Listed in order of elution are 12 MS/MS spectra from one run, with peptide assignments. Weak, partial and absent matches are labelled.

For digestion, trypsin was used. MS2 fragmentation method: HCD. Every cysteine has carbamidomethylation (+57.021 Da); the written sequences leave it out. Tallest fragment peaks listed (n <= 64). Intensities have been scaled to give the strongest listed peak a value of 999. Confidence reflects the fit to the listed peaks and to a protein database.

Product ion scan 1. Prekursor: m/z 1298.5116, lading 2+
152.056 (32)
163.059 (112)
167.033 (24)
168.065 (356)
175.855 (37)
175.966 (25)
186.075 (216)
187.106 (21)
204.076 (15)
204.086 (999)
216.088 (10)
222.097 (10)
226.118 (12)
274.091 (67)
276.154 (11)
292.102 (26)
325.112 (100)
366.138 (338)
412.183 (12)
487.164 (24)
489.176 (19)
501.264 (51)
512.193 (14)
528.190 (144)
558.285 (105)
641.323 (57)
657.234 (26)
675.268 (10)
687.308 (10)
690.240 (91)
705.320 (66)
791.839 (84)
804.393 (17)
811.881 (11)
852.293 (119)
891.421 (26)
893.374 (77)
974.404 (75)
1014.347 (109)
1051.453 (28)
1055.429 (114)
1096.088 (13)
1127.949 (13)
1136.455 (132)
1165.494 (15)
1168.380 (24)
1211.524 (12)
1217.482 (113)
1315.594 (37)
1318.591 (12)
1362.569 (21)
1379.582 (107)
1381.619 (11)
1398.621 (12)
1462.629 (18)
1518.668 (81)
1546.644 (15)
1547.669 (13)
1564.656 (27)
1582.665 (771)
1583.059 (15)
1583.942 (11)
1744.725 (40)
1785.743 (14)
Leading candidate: DVNCSVM[+15.9949]GPQEK with an N-glycan of about 1216 Da, composition not settled
Probability: 0.90
Competing matches: none close
What each peak is: 276.154 y2, 501.264 y4, 558.285 y5, 705.320 y6, 804.393 y7, 891.421 y8, 1051.453 y9, 1165.494 y10, 489.176 b4, 675.268 b6, 641.323 y6-CH4SO, 687.308 y6-H2O, 187.106 a2, 168.065 HexNAc-2H2O oxonium, 186.075 HexNAc-H2O oxonium, 204.086 HexNAc oxonium, 366.138 HexHexNAc oxonium, 528.190 Hex2HexNAc oxonium, 791.839 Y1²⁺, 893.374 Y2²⁺, 974.404 Y3²⁺, 1055.429 Y4²⁺, 1136.455 Y5²⁺, 1379.582 Y0, 1582.665 Y1, 1785.743 Y2, 226.118 internal PQ, 412.183 internal GPQE

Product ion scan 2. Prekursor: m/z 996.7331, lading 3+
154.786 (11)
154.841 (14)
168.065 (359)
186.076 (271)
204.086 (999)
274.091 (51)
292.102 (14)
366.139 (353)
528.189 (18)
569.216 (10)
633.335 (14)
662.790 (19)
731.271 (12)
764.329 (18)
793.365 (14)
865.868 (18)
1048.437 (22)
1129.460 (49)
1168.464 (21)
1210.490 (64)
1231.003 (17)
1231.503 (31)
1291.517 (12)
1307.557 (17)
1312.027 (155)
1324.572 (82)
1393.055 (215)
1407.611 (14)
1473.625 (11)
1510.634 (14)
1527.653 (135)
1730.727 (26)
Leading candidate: unidentified

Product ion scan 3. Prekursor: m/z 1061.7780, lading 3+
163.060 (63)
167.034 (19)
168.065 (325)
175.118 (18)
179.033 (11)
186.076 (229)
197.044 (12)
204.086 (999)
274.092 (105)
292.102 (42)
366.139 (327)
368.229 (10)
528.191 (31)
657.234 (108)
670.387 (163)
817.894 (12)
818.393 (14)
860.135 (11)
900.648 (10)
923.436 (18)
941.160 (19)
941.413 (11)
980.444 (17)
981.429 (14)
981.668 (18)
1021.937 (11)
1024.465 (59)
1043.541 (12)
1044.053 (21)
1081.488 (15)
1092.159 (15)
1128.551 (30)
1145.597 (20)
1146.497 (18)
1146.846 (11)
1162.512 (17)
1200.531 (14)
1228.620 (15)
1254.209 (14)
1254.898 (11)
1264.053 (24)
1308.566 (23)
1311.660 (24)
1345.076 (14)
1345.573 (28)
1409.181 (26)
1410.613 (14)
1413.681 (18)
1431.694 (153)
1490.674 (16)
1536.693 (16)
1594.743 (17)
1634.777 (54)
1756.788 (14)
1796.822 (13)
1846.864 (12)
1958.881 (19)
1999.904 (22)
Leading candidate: EN[+1954.7036]ISDPTSPLR
Probability: 0.90
Competing matches: none close
Molecular formula: C126H207N21O73 | Calculated monoisotopic mass: 3182.3131 Da
What each peak is: 175.118 y1, 670.387 y6, 941.413 b9, 368.229 y3-NH3, 168.065 HexNAc-2H2O oxonium, 186.076 HexNAc-H2O oxonium, 204.086 HexNAc oxonium, 274.092 NeuAc-H2O oxonium, 292.102 NeuAc oxonium, 366.139 HexHexNAc oxonium, 528.191 Hex2HexNAc oxonium, 657.234 HexHexNAcNeuAc oxonium, 817.894 Y2²⁺, 1228.620 Y0, 1431.694 Y1, 1634.777 Y2, 1796.822 Y3, 1958.881 Y4, 818.393 Y2²⁺+i

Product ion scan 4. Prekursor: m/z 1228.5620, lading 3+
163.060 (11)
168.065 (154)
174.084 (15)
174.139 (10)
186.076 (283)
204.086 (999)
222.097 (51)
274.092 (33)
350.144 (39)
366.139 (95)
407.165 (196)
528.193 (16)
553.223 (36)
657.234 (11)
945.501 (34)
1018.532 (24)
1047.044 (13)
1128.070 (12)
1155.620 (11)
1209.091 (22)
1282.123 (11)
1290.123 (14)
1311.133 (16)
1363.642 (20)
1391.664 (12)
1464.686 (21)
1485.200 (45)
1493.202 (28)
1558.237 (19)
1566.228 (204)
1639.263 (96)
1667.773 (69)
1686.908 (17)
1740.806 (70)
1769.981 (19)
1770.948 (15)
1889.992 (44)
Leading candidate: not identified

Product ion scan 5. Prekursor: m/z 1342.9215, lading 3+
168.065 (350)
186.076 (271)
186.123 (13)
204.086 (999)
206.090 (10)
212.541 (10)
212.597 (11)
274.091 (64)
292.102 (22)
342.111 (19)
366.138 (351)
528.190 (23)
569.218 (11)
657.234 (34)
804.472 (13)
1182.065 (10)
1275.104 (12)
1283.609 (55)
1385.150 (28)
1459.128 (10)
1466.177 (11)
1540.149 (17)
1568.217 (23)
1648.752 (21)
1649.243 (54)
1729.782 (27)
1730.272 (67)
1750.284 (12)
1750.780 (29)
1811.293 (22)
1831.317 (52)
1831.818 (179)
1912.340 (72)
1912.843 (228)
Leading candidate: unknown

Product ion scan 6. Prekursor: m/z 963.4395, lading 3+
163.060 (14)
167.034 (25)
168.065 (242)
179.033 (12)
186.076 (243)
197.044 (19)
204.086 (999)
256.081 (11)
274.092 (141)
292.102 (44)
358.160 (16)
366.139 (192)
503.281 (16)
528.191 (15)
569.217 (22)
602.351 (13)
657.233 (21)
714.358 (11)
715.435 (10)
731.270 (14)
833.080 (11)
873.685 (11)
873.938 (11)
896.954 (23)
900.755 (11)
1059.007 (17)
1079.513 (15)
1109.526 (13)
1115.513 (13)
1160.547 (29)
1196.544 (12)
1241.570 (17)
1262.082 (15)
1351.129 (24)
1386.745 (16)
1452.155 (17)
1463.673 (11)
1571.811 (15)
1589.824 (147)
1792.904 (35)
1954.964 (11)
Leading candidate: EVNDTLLVNELK plus an N-glycan near 1502 Da; its composition is open
Probability: 0.90
Competing matches: none close
What each peak is: 503.281 y4, 602.351 y5, 715.435 y6, 1109.526 b10-H2O, 168.065 HexNAc-2H2O oxonium, 186.076 HexNAc-H2O oxonium, 204.086 HexNAc oxonium, 366.139 HexHexNAc oxonium, 528.191 Hex2HexNAc oxonium, 896.954 Y2²⁺, 1059.007 Y4²⁺, 1386.745 Y0, 1589.824 Y1, 1792.904 Y2, 1954.964 Y3

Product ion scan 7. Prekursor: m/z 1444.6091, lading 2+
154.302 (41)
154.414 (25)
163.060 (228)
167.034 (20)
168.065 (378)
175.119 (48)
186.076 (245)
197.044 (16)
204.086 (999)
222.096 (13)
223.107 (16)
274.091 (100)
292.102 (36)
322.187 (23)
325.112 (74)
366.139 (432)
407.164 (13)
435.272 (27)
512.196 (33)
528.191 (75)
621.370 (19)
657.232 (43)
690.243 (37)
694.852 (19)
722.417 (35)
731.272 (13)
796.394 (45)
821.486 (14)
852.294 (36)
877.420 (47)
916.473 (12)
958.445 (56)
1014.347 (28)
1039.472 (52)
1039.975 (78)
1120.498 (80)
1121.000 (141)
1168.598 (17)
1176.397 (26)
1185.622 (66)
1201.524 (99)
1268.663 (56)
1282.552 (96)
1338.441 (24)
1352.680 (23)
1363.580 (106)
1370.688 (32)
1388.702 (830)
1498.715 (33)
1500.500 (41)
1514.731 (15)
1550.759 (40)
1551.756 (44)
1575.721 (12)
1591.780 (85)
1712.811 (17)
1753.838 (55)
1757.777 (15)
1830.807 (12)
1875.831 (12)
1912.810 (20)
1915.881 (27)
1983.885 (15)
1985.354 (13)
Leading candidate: SYNVTSVLFR, glycosylated (about 1703 Da of glycan, composition uncertain)
Probability: 0.90
Competing matches: none close
What each peak is: 175.119 y1, 322.187 y2, 435.272 y3, 621.370 y5, 722.417 y6, 821.486 y7, 223.107 a2, 168.065 HexNAc-2H2O oxonium, 186.076 HexNAc-H2O oxonium, 204.086 HexNAc oxonium, 366.139 HexHexNAc oxonium, 528.191 Hex2HexNAc oxonium, 694.852 Y1²⁺, 796.394 Y2²⁺, 877.420 Y3²⁺, 958.445 Y4²⁺, 1039.472 Y5²⁺, 1185.622 Y0, 1388.702 Y1, 1591.780 Y2, 1753.838 Y3, 1915.881 Y4, 1039.975 Y5²⁺+i

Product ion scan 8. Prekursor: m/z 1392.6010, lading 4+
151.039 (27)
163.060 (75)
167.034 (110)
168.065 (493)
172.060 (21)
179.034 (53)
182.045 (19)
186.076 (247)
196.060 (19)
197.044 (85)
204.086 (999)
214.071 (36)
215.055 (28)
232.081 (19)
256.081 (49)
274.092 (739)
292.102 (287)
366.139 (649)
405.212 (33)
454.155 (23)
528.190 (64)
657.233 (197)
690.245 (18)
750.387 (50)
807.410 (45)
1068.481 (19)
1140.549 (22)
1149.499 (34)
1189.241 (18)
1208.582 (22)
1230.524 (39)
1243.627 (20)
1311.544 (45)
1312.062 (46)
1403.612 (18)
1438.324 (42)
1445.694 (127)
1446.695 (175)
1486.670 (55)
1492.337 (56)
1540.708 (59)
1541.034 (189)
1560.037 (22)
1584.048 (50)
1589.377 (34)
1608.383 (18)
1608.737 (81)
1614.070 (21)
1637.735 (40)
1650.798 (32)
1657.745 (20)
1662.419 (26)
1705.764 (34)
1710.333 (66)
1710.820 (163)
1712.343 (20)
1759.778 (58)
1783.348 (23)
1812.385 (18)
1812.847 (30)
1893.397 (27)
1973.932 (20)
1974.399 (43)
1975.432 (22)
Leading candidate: no reliable match

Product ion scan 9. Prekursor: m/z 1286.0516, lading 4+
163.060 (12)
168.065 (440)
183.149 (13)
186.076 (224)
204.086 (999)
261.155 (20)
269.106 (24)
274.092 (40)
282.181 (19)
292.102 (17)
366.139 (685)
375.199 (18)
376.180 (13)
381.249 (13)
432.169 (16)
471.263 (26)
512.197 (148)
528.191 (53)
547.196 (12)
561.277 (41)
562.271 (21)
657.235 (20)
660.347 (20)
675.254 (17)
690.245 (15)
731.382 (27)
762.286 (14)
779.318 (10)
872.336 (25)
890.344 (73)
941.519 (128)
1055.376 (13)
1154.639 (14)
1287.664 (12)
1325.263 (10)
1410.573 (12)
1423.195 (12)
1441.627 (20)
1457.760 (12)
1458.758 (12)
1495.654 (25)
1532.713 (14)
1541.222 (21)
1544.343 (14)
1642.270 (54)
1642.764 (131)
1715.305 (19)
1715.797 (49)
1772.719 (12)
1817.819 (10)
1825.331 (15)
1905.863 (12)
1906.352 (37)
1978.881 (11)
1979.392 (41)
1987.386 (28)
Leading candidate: MHYDQSQPPYYN[+2059.7349]VTAMNVPIAVWNGGK at M+1
Probability: 0.90
Competing matches: none close
Molecular formula: C218H331N41O97S2 | Calculated monoisotopic mass: 5139.1670 Da
What each peak is: 261.155 y3, 375.199 y4, 561.277 y5, 660.347 y6, 731.382 y7, 941.519 y9, 471.263 y9²⁺, 1154.639 y11, 1457.760 y14, 269.106 b2, 432.169 b3, 547.196 b4, 675.254 b5, 762.286 b6, 890.344 b7, 1410.573 b11, 872.336 b7-H2O, 168.065 HexNAc-2H2O oxonium, 186.076 HexNAc-H2O oxonium, 204.086 HexNAc oxonium, 274.092 NeuAc-H2O oxonium, 292.102 NeuAc oxonium, 366.139 HexHexNAc oxonium, 512.197 HexHexNAcFuc oxonium, 528.191 Hex2HexNAc oxonium, 657.235 HexHexNAcNeuAc oxonium, 1642.270 Y1²⁺, 1905.863 Y4²⁺, 282.181 internal PIA, 381.249 internal VPIA, 1458.758 y14+i, 1642.764 Y1²⁺+i, 1906.352 Y4²⁺+i

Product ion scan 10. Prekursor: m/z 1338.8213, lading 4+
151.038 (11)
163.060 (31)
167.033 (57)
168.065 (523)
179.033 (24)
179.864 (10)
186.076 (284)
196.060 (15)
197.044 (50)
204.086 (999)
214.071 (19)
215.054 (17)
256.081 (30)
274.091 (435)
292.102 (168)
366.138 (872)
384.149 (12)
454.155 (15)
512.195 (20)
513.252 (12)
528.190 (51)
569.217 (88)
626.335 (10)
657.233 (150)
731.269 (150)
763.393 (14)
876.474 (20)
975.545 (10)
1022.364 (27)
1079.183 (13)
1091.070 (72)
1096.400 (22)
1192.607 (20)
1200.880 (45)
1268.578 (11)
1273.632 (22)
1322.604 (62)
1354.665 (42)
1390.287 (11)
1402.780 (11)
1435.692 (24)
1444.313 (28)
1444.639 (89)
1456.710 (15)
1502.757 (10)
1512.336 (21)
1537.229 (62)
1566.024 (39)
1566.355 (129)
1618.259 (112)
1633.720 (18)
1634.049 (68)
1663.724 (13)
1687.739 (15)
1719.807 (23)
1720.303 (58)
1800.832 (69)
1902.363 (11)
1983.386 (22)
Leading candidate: NSFN[+3372.1902]ISNLLVLHLSHNR at M+2
Probability: 0.90
Competing matches: none close
Molecular formula: C216H349N37O118 | Calculated monoisotopic mass: 5349.2446 Da
What each peak is: 513.252 y4, 626.335 y5, 763.393 y6, 876.474 y7, 975.545 y8, 1402.780 y12, 168.065 HexNAc-2H2O oxonium, 186.076 HexNAc-H2O oxonium, 204.086 HexNAc oxonium, 274.091 NeuAc-H2O oxonium, 292.102 NeuAc oxonium, 366.138 HexHexNAc oxonium, 512.195 HexHexNAcFuc oxonium, 528.190 Hex2HexNAc oxonium, 657.233 HexHexNAcNeuAc oxonium, 1091.070 Y1²⁺, 1192.607 Y2²⁺, 1273.632 Y3²⁺, 1354.665 Y4²⁺, 1435.692 Y5²⁺

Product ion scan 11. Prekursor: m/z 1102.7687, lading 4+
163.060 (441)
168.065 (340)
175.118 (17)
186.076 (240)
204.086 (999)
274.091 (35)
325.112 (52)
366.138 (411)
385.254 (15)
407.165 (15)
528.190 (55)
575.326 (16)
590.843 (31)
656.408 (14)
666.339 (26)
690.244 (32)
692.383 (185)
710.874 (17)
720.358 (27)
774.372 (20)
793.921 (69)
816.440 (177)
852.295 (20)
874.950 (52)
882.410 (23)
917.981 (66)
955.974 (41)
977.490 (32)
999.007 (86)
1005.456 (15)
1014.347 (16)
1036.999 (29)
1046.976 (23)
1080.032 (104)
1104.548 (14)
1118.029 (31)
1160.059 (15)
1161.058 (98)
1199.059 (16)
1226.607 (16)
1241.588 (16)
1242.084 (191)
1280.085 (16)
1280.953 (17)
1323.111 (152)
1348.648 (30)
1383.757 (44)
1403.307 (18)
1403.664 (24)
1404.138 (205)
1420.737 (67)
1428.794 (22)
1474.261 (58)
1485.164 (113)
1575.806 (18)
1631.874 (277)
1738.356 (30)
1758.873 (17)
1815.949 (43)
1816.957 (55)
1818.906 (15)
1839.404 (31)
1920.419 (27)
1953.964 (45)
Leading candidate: no peptide assigned

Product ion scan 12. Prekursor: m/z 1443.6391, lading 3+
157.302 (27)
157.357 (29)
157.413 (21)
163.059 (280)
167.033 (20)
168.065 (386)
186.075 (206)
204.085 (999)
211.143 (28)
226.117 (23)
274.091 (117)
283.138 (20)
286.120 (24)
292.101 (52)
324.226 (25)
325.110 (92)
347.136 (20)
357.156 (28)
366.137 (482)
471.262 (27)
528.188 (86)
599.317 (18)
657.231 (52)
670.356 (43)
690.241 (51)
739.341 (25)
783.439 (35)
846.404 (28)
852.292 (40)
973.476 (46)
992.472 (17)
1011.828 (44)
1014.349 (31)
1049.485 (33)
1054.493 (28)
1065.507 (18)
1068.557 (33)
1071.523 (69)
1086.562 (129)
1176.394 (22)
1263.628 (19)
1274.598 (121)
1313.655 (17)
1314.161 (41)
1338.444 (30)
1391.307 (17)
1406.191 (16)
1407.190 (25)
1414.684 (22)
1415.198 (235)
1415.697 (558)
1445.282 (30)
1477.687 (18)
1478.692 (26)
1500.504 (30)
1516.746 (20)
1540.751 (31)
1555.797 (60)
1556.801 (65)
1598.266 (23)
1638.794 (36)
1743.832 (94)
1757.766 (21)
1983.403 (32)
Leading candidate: none found